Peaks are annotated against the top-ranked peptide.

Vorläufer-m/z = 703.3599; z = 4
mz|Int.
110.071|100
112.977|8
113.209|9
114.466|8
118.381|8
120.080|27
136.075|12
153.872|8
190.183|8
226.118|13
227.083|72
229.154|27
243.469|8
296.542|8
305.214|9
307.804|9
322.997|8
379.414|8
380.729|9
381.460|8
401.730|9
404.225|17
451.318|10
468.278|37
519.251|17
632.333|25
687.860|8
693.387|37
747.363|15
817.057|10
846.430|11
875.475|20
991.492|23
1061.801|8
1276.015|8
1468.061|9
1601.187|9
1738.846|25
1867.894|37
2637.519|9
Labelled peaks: y4 at 404.23, y5 at 519.25, y6 at 632.33, y7 at 747.36, y8 at 846.43, y15 at 1738.85, y16 at 1867.89, b1 at 468.28, b3 at 693.39, b8-NH3^2+ at 687.86, int. PQ at 226.12, immonium H at 110.07, immonium Y at 136.08, cleaved tag at 305.21
Proposed sequence: [+304.2071]-YPQHIEYRPQYNAVDIDATGR (90%)
Precursor error: -0.1 ppm
Intensity explained: 51%
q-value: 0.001
Residues whose order the peaks leave open: P2-Q3, H4-I5, Y7-A13, A18-R21

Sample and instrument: Protease used: trypsin. The spectra were recorded on Orbitrap Exploris 480. The software merged each recognised isotope cluster into one peak at charge 1.